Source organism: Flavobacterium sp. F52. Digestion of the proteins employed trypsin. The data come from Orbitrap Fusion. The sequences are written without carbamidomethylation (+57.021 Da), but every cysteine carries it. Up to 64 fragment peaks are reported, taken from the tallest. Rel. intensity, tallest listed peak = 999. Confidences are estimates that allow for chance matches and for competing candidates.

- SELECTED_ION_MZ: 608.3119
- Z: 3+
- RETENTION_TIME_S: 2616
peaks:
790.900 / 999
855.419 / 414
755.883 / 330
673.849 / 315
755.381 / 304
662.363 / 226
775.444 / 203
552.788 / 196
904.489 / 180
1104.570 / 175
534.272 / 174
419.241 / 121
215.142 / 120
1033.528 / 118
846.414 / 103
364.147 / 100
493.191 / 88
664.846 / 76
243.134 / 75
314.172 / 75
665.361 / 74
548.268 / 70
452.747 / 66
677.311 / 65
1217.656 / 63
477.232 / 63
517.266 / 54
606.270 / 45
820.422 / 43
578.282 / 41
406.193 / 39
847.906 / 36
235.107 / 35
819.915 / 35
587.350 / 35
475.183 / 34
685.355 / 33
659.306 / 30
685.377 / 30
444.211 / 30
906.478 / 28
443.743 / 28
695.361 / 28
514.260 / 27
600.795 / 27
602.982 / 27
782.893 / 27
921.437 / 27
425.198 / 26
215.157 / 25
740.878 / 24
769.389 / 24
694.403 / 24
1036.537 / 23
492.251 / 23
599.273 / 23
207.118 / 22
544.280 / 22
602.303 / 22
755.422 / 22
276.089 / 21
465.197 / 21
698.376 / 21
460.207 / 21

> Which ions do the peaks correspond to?
215.14 is a2 | 235.11 is int. AY | 243.13 is b2 | 314.17 is b3 | 364.15 is int. EAY | 406.19 is int. YEL | 419.24 is y3 | 443.74 is y7-H2O^2 | 452.75 is y7^2 | 477.23 is b4 | 493.19 is int. EAYE | 517.27 is y8^2 | 534.27 is y4 | 544.28 is y9-NH3^2 | 552.79 is y9^2 | 578.28 is a5 | 602.30 is parent-H2O^3 | 606.27 is b5 | 662.36 is y5 | 664.85 is y11-H2O^2 | 673.85 is y11^2 | 755.38 is y12^2 | 755.88 is y12^2+i | 775.44 is y6 | 790.90 is y13^2 | 846.41 is y14-H2O^2 | 855.42 is y14^2 | 904.49 is y7 | 1033.53 is y8 | 1104.57 is y9 | 1217.66 is y10

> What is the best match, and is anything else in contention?
IEAYELAEELKDIMR (confidence 0.99)

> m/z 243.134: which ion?
m/z 243.134 = b2; the first 2 residues (IE), charge 1+.

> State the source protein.
Ketol-acid reductoisomerase (NADP(+)) (ilvC, A0A444VYI4, Flavobacterium anhuiense), residues 283 to 297.

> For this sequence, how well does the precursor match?
With a calculated m/z of 608.3134, the error comes to -2.4 ppm.

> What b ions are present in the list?
b2, b3, b4 and b5.